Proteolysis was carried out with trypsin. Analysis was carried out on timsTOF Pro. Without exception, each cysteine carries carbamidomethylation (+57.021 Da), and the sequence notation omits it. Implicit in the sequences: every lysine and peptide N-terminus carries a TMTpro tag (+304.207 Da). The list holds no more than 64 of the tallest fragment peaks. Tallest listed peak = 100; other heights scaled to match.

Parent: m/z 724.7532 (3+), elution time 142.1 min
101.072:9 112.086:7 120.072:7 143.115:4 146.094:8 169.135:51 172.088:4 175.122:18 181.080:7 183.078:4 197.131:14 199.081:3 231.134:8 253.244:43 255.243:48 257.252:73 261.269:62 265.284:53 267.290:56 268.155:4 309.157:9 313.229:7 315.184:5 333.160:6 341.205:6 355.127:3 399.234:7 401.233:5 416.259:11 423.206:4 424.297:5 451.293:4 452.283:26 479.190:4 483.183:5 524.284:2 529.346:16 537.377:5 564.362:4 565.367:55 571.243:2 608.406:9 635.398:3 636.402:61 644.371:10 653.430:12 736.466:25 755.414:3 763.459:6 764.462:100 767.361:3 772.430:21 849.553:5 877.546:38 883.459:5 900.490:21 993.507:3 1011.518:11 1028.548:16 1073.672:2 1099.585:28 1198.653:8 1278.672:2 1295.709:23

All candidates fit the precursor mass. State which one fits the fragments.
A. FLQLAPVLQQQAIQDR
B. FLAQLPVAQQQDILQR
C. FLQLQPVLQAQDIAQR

Selected: B, FLAQLPVAQQQDILQR. Looking at matched b and y ions, we get 8 for A, 15 for B and 3 for C.

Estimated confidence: 99%
Peaks accounted for:
m/z 101.07: imm. Q
m/z 112.09: imm. R-NH3
m/z 399.23: y3-NH3
m/z 416.26: y3
m/z 452.28: b1
m/z 524.28: int(PVAQQ)
m/z 529.35: y4
m/z 537.38: a2
m/z 565.37: b2
m/z 608.41: a3
m/z 636.40: b3
m/z 644.37: y5
m/z 736.47: a4
m/z 764.46: b4
m/z 772.43: y6
m/z 849.55: a5
m/z 877.55: b5
m/z 883.46: y7-NH3
m/z 900.49: y7
m/z 1011.52: y8-NH3
m/z 1028.55: y8
m/z 1073.67: b7
m/z 1099.59: y9
m/z 1198.65: y10
m/z 1278.67: y11-NH3
m/z 1295.71: y11